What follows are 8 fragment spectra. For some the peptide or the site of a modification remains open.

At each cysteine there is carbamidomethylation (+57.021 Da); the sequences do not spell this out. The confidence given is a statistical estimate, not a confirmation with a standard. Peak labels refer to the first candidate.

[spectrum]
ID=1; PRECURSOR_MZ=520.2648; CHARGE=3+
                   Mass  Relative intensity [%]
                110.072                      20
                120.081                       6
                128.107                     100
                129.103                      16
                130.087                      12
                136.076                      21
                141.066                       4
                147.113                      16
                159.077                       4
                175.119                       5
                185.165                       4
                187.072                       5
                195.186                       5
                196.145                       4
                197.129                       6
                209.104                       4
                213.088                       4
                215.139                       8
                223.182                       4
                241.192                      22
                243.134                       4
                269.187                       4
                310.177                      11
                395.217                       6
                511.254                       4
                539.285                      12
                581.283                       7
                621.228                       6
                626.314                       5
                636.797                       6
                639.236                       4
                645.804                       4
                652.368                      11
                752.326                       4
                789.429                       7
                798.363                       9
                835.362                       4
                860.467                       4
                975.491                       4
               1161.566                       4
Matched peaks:
y1 +K 147.113
y2 +Y 310.177
y4 +TQ 539.285
y5 +L 652.368
y6 +H 789.429
y6++ 395.217
y7 +A 860.467
y8 +D 975.491
y10 +GE 1161.566
y10++ 581.283
y11++ +E 645.804
b2 +(ac)-LL 269.187
y1-H2O 129.103
y1-NH3 130.087
y11-H2O++ 636.797
a1 128.107
a2 241.192
int. EG-CO 159.077
int. EG 187.072
int. LT-H2O 197.129
int. AH 209.104
int. LT 215.139
int. LE 243.134
H immonium 110.072
Y immonium 136.076
Top hit: (ac)-LLEGEDAHLTQYK
Certainty: fairly high
Backbone bonds with an ion: 9 of 12; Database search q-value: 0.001; Source protein: Keratin, type I cytoskeletal 17 (KRT17, Q04695)

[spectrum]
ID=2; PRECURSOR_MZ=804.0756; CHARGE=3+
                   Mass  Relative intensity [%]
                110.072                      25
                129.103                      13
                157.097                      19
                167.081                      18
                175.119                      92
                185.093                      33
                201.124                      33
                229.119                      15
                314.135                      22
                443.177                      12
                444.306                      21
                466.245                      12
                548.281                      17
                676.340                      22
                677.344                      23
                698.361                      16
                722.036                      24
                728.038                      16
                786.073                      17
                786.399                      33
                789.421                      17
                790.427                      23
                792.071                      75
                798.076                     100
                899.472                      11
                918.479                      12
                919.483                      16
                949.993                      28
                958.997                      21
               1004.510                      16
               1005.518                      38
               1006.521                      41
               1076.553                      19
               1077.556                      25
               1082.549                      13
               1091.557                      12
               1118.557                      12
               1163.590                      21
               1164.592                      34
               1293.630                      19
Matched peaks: no assignments
Top hit: unassigned

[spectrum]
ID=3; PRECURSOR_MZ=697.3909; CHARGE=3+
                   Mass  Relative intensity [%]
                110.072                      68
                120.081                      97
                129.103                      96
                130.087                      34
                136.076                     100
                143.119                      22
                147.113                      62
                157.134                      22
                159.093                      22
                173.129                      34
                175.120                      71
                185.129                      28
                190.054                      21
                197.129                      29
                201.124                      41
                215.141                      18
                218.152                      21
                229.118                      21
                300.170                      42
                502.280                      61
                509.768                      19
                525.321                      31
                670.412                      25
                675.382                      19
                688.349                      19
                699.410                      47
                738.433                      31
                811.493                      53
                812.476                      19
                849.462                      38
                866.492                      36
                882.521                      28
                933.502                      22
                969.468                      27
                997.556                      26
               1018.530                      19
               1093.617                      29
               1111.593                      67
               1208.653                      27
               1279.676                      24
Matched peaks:
y1 +K 147.113
y2 +A 218.152
y5 +GHI 525.321
y7 +NV 738.433
y8 +Q 866.492
y11 +GGI 1093.617
y12 +D 1208.653
y13 +A 1279.676
b4 502.280
b5++ +P 300.170
b7 +VI 811.493
b8 +A 882.521
b9 +D 997.556
b11 +GG 1111.593
y1-H2O 129.103
y1-NH3 130.087
y2-NH3 201.124
y8-NH3 849.462
int. IA-CO 157.134
int. IA 185.129
int. VP 197.129
H immonium 110.072
F immonium 120.081
Top hit: (ac)-RFGVPVIADGGIQNVGHIAK
Certainty: fairly high
Backbone bonds with an ion: 11 of 19; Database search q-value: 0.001; Source protein: Inosine-5'-monophosphate dehydrogenase 2 (IMPDH2, P12268)

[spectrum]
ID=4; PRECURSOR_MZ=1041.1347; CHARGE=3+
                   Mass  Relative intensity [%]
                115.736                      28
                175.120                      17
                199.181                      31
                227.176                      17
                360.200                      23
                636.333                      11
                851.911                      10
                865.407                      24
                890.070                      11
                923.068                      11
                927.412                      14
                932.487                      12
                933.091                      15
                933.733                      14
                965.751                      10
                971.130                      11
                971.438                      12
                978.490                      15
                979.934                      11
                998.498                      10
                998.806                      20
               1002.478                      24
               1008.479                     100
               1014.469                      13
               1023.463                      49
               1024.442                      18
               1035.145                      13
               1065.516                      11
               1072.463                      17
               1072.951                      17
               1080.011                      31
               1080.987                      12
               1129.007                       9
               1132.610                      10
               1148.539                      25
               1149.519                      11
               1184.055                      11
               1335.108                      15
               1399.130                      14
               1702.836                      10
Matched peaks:
y1 +R 175.120
y6 636.333
y20++ 1072.463
b2 +LL 227.176
b8 865.407
b9 +L 978.490
b10 +S 1065.516
y20-H3PO4++ 1023.463
y21-H3PO4++ 1080.011
y22-H3PO4++ 1148.539
y23-H3PO4++ 1184.055
y27-H3PO4++ 1399.130
a2 199.181
precursor-H3PO4+++ 1008.479
Top hit: LLEGEDAHLSSS(ph)QFSSGSQSSRDVTSSSR
Certainty: very low
Other contenders: LLEGEDAHLSSSQFSSGSQSS(ph)RDVTSSSR (very low); LLEGEDAHLSSSQFSSGSQS(ph)SRDVTSSSR (very low); LLEGEDAHLSS(ph)SQFSSGSQSSRDVTSSSR (very low)
The peaks do not settle the modification site.

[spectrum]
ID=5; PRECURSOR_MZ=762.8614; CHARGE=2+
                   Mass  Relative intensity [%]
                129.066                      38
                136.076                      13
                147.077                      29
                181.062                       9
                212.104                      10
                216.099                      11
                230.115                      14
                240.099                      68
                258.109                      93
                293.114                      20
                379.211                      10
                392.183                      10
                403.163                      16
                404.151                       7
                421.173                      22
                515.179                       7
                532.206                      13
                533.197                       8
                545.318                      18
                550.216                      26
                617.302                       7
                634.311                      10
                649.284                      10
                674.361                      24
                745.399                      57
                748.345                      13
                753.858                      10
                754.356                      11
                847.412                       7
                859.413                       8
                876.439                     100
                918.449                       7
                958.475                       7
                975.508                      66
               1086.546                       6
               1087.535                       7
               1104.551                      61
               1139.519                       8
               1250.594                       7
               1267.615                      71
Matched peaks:
y4 545.318
y5 +E 674.361
y6 +A 745.399
y7 +M 876.439
y8 +V 975.508
y9 +E 1104.551
y10 +Y 1267.615
y10++ 634.311
b2 +(ac)-SQ 258.109
b3 +Y 421.173
b4 +E 550.216
b5 +V 649.284
y7-NH3 859.413
y8-NH3 958.475
y9-H2O 1086.546
y10-NH3 1250.594
b2-H2O 240.099
b3-H2O 403.163
b3-NH3 404.151
b4-H2O 532.206
a2 230.115
precursor-H2O++ 753.858
precursor-NH3++ 754.356
int. YE 293.114
int. YEV 392.183
Y immonium 136.076
Top hit: (ac)-SQYEVMAEQNRK
Certainty: medium

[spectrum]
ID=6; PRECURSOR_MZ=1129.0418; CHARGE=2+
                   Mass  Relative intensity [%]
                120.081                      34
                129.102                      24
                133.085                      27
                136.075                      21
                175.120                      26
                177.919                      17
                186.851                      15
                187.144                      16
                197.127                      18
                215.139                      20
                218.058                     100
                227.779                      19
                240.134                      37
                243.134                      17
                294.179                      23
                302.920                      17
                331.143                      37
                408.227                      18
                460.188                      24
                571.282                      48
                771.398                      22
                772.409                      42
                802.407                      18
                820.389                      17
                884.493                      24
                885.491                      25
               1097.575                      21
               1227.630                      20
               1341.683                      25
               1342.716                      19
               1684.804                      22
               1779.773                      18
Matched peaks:
y2 +FK 294.179
y3 +N 408.227
y4 +Y 571.282
y6 +SL 771.398
y7 +L 884.493
y10 +EN(deam)V 1227.630
y11 +N 1341.683
y14 +DDL 1684.804
b2 +GC 218.058
b3 +I 331.143
b4 +E 460.188
y1-H2O 129.102
int. IE-CO 215.139
int. IE 243.134
F immonium 120.081
Y immonium 136.075
y7 M+1 885.491
Top hit: GCIELDDLNEN(deam)VLSLYNFK
Certainty: fairly high
Other contenders: GCIELDDLN(deam)ENVLSLYNFK (very low)
The peaks do not settle the modification site.
Backbone bonds with an ion: 11 of 18; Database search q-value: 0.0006; Source protein: Laminin subunit alpha-3 (LAMA3, Q16787)

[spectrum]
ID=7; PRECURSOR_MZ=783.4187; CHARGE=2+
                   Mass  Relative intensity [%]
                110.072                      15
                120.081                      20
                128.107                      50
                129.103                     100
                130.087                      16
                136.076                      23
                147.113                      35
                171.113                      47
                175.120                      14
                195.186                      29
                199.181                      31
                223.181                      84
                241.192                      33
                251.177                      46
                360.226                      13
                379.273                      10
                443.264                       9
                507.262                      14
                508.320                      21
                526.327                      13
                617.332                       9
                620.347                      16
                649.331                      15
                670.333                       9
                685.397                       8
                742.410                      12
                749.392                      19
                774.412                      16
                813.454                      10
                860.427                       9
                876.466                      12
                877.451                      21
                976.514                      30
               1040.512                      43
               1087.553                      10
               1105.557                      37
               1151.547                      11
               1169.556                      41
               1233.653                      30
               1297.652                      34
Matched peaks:
y1 +K 147.113
y3 +NV 360.226
y4 +M(ox) 507.262
y5 +L 620.347
y6 +E 749.392
y7 +Q 877.451
y8 +Y 1040.512
y9 +E 1169.556
y10 +K 1297.652
y10++ 649.331
b4 526.327
y1-H2O 129.103
y1-NH3 130.087
y4-CH4SO 443.264
y7-CH4SO 813.454
y7-NH3 860.427
y8-CH4SO 976.514
y9-CH4SO 1105.557
y9-H2O 1151.547
y10-CH4SO 1233.653
y10-CH4SO++ 617.332
b2-H2O 251.177
b3-H2O 379.273
b4-H2O 508.320
a1 128.107
a2 241.192
precursor-H2O++ 774.412
Y immonium 136.076
Top hit: (ac)-LLKEYQELM(ox)NVK
Certainty: fairly high
Backbone bonds with an ion: 9 of 11; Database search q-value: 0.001

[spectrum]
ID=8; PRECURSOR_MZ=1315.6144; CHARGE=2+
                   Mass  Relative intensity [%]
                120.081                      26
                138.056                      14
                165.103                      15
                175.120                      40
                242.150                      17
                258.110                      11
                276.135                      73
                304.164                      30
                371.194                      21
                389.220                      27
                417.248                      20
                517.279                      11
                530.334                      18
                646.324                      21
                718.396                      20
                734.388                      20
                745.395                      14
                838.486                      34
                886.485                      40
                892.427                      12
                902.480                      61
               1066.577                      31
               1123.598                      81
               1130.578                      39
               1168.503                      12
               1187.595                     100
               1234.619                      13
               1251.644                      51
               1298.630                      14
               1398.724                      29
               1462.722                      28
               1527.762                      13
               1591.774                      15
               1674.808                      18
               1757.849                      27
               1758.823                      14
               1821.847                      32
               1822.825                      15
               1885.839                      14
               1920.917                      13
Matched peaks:
y1 +R 175.120
y2 +E 304.164
y3 +I 417.248
y4 +L 530.334
y6 +GM(ox) 734.388
y8 +PA 902.480
y10 +PM 1130.578
y11 +G 1187.595
y13 +FQ 1462.722
y14 +E 1591.774
y16 +MM(diox) 1885.839
b2 +FQ 276.135
b3 +L 389.220
b4 +Q 517.279
b5 +E 646.324
b6 +V 745.395
b9 +MM(diox)E 1168.503
y8-CH4SO 838.486
y10-CH4SO 1066.577
y11-CH4SO 1123.598
y12-NH3 1298.630
y13-CH4SO 1398.724
y14-CH4SO 1527.762
y16-CH4SO 1821.847
y17-CH4SO 1920.917
int. QL 242.150
int. QE 258.110
int. LQE 371.194
F immonium 120.081
Top hit: FQLQEVMM(diox)EFQGPMPAGM(ox)LIER
Certainty: very low
Other contenders: FQLQEVM(diox)MEFQGPM(ox)PAGMLIER (very low); FQLQEVM(diox)MEFQGPMPAGM(ox)LIER (very low)
The peaks do not settle the modification site.
Source protein: Laminin subunit beta-3 (LAMB3, Q13751)

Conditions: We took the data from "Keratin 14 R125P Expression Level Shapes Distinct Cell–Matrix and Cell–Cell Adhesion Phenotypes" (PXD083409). Organism(s): Homo sapiens. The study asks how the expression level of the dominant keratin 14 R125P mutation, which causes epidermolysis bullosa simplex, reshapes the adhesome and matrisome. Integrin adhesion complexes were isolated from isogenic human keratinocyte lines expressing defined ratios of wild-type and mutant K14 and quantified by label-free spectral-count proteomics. Conditions of this sample: material: integrin adhesion complexes from keratinocytes; time: 72 h culture; extract: DTBP-crosslinked integrin adhesion complex isolation, in-gel trypsin digestion. The sample was digested using trypsin. Note that the instrument was Q Exactive HF.